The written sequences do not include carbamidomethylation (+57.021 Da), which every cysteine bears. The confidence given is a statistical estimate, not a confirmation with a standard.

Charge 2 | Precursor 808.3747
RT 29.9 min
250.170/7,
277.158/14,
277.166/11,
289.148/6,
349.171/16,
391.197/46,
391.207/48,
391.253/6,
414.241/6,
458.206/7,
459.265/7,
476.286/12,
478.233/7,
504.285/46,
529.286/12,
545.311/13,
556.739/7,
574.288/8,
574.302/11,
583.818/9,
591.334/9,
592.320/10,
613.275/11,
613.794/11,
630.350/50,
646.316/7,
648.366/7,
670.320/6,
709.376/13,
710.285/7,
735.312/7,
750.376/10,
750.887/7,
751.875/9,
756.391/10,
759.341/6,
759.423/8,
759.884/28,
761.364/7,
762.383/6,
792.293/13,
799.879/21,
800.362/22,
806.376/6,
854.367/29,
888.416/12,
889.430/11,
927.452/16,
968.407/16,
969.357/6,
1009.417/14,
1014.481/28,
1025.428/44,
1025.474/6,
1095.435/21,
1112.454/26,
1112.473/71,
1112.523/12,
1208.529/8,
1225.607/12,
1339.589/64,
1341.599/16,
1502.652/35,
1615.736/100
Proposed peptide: IYNISGNGS(ph)PLADSK, probability 99%
Chemical formula: C66H107N18O27P; Measured neutral mass: 1614.735 Da; Order not shown by the fragments: G8-S9, P10-A12, D13-K15
Peak labels:
349.171  y3
630.350  y6
854.367  y8
968.407  y9
1025.428  y10
1112.454  y11
556.739  y11^2+
613.275  y12^2+
1339.589  y13
1502.652  y14
277.158  b2
391.197  b3
504.285  b4
762.383  b7
756.391  y8-H3PO4
927.452  y10-H3PO4
1014.481  y11-H3PO4
1095.435  y11-NH3
1208.529  y12-NH3
574.288  b5-NH3
888.416  b9-H3PO4
476.286  a4
1615.736  p
478.233  YNIS internal

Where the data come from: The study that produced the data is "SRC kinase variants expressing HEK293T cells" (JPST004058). The sample was sourced from Homo sapiens. Sample details: strain: HEK293T; material: cell lysate; extract: TiO2 phosphopeptide enrichment; genotype: GFP only (control). The protease here was trypsin.